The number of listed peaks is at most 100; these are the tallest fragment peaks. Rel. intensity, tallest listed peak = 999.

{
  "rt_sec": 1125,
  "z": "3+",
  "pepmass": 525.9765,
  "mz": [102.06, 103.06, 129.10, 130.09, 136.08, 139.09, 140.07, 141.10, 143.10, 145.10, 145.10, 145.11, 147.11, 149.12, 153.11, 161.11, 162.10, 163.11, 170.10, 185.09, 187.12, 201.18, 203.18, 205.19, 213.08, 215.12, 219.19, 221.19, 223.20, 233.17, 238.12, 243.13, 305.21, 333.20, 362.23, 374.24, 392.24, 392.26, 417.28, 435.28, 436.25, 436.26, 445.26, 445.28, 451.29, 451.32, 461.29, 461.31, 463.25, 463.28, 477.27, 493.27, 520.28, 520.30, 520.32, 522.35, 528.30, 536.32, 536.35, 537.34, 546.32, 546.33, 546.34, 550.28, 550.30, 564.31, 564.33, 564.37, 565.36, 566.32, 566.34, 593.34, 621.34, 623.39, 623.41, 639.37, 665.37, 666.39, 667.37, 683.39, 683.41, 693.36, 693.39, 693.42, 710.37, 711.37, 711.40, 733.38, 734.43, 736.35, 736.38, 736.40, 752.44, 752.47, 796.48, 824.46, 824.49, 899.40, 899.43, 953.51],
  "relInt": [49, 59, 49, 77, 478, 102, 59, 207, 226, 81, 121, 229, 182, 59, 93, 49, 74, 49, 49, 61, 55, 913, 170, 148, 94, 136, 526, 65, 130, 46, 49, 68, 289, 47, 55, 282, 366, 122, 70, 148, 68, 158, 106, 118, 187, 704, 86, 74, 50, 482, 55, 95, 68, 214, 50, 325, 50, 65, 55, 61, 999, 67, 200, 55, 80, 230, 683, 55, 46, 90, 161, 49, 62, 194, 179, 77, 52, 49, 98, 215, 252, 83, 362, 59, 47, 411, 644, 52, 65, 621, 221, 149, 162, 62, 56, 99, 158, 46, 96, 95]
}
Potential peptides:
1. [+304.2054]-SATFIETAK[+304.2054] (0.99)
Monoisotopic mass: 1574.9129 Da
Cleavages seen: 8 of 8
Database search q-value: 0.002
Taxon: Thermococcus eurythermalis
Precursor neutral mass: 1574.908 Da
Residues the ladder does not order: none
Ion assignments: y1 = 451.32, y2 = 522.35, y3 = 623.41, y4 = 752.44, b1 = 392.24, b2 = 463.28, b3 = 564.33, b4 = 711.40, b5 = 824.49, b6 = 953.51, y4-H2O = 734.43, b2-H2O = 445.28, b3-H2O = 546.32, b4-H2O = 693.39, a2 = 435.28, a3 = 536.32, a4 = 683.41, a5 = 796.48, prec-NH3^3+ = 520.30, E immonium = 102.06, tag ion = 305.21

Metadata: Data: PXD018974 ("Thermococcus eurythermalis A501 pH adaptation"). Sampled organism(s): Thermococcus eurythermalis. Digestion was done with trypsin. Data acquired on TripleTOF 5600.